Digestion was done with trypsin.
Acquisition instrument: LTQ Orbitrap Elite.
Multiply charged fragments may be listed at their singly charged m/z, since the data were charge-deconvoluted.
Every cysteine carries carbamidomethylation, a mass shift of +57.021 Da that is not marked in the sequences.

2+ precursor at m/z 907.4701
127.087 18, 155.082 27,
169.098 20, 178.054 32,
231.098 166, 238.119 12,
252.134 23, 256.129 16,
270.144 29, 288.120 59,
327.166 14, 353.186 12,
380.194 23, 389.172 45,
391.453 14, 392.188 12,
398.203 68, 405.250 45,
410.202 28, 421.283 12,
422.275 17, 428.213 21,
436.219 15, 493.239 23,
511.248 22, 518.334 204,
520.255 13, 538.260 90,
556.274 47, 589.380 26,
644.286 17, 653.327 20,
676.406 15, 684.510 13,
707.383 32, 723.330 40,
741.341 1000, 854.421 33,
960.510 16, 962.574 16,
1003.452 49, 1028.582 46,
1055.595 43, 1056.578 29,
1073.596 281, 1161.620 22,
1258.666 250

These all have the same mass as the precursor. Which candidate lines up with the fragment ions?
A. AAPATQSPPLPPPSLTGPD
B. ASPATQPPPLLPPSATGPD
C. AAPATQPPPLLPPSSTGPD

ASPATQPPPLLPPSATGPD, listed as B.

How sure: secure
Fragment ions:
internal GP-28: 127.087
internal GP: 155.082
internal PA: 169.098
y2: 231.098
b3-18: 238.119
internal PAT-18: 252.134
b3: 256.129
internal PAT: 270.144
y3: 288.120
b4: 327.166
y4: 389.172
internal PATQ: 398.203
internal PPPL: 405.250
b5-18: 410.202
internal PPLL: 421.283
b5: 428.213
internal PPSATG: 511.248
internal PPPLL: 518.334
b6-18: 538.260
b6: 556.274
y7: 644.286
b7: 653.327
y8-18: 723.330
y8: 741.341
y9: 854.421
b10: 960.510
b11-18: 1055.595
b11-17: 1056.578
b11: 1073.596
y12: 1161.620
y13: 1258.666